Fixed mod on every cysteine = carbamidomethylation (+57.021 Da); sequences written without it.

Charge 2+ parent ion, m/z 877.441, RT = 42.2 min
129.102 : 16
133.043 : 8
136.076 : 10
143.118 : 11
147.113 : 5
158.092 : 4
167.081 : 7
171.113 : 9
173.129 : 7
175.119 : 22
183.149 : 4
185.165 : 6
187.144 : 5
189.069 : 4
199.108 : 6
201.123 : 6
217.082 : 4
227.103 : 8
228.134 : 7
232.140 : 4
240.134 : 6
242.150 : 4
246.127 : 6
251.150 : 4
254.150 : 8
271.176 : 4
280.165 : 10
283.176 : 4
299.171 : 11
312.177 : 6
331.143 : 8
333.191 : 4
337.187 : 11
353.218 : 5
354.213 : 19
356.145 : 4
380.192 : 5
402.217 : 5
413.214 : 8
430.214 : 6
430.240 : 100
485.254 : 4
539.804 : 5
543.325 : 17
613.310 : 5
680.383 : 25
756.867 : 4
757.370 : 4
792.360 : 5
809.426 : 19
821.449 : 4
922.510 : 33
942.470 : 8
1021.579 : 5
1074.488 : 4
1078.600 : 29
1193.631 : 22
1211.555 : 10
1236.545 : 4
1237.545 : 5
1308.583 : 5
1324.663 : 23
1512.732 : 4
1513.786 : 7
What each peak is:
y_1 +R 175.12
y_3 +SA 333.19
y_4 +P 430.24
y_5 +I 543.33
y_6 +H 680.38
y_7 +E 809.43
y_8 +L 922.51
y_9 +V 1021.58
y_10 +G 1078.60
y_10++ 539.80
y_11 +D 1193.63
y_14 +GMM 1512.73
y_14++ 756.87
b_3 +AGL 242.15
b_4 +G 299.17
b_5 +M 430.21
b_11 1074.49
b_12 +H 1211.56
y_1-NH3 158.09
y_4-NH3 413.21
a_4 271.18
a_5 402.22
GL-CO internal 143.12
GL internal 171.11
GM internal 189.07
GLG internal 228.13
HI internal 251.15
LEH internal 380.19
y_14++ isotope 757.37
Best hit: AGLGMMDGVLEHIPSAR
How sure: 99%
PTMs: none
Share of listed intensity explained: 61%
Bonds covered: 13 of 16
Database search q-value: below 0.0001
Taxon: Aliivibrio salmonicida
Observed mass: 1752.867 Da

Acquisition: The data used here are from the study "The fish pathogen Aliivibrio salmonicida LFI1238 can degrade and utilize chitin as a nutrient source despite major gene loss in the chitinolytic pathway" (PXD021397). The analysed material came from Aliivibrio salmonicida LFI1238. Sample details: strain: LFI1238; medium: minimal medium with 1% beta-chitin as sole carbon source; time: mid-exponential phase. For digestion, trypsin was used. Instrument = Q Exactive; fragmentation = HCD.